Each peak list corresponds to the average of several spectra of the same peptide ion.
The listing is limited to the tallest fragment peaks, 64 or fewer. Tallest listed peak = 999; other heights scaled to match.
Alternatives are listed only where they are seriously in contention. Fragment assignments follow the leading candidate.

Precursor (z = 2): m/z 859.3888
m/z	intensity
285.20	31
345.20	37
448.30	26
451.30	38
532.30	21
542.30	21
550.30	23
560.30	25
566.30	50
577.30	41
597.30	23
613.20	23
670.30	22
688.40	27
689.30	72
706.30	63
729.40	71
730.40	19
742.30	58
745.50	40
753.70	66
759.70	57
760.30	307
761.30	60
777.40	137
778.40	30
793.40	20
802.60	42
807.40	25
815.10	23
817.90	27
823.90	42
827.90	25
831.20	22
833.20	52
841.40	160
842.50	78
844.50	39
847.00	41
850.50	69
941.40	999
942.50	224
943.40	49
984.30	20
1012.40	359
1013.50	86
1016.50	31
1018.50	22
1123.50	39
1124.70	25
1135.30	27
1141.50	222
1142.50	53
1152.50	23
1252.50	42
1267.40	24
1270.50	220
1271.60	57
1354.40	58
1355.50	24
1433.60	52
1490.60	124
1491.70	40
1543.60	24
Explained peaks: {"y(3)": 451.30, "y(4)": 566.30, "y(5)": 729.40, "y(6)": 844.50, "y(7)": 941.40, "y(8)": 1012.40, "y(9)": 1141.50, "y(10)": 1270.50, "y(11)": 1433.60, "y(12)": 1490.60, "b(3)": 285.20, "b(4)": 448.30, "b(5)": 577.30, "b(6)": 706.30, "b(7)": 777.40, "b(10)": 1152.50, "b(11)": 1267.40, "b(13)": 1543.60, "y(9)-H2O": 1123.50, "y(10)-H2O": 1252.50, "b(5)-NH3": 560.30, "b(6)-H2O": 688.40, "b(6)-NH3": 689.30, "b(7)-NH3": 760.30, "p-H2O++": 850.50, "y(5) 13C": 730.40, "b(7)-NH3 13C": 761.30, "b(7) 13C": 778.40, "y(7) 13C": 942.50, "y(8) 13C": 1013.50, "y(9)-H2O 13C": 1124.70, "y(9) 13C": 1142.50, "y(10) 13C": 1271.60, "y(12) 13C": 1491.70}
First choice: NLGYEEAPDYDYLR [99%]
Modifications: none; Molecular formula: C77H108N18O27; Calculated monoisotopic mass: 1716.7631 Da; Share of listed intensity explained: 76%; Cleavages seen: 11 of 13; Order not fixed by the main ion series: N1-L2, Y12-L13

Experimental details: The sample under study is from Schizosaccharomyces pombe. Peptides were fragmented with CID. Fragments were measured at unit resolution, so match them within 0.5 m/z.